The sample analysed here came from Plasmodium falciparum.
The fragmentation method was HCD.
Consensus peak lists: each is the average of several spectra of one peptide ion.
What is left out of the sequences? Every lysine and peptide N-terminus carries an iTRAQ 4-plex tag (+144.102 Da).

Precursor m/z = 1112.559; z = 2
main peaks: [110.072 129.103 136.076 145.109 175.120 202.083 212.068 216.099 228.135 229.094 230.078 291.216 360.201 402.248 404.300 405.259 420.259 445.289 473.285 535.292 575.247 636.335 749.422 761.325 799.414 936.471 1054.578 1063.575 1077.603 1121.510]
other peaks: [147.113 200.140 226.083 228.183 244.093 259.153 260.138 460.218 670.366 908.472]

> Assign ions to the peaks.
110.072 → imm. H
145.109 → whole tag
200.140 → internal NI-CO
216.099 → internal TN
228.135 → internal NI
291.216 → y1
360.201 → b2
402.248 → y2-H2O
420.259 → y2
445.289 → a3
473.285 → b3
535.292 → y3
636.335 → y4
670.366 → b5-H3PO4
749.422 → y5
799.414 → b6-H3PO4
936.471 → b7-H3PO4
1063.575 → precursor-H3PO4 2+
1077.603 → y8

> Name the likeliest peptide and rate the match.
TNIS(+79.97)QEHITNILTDEK, very strong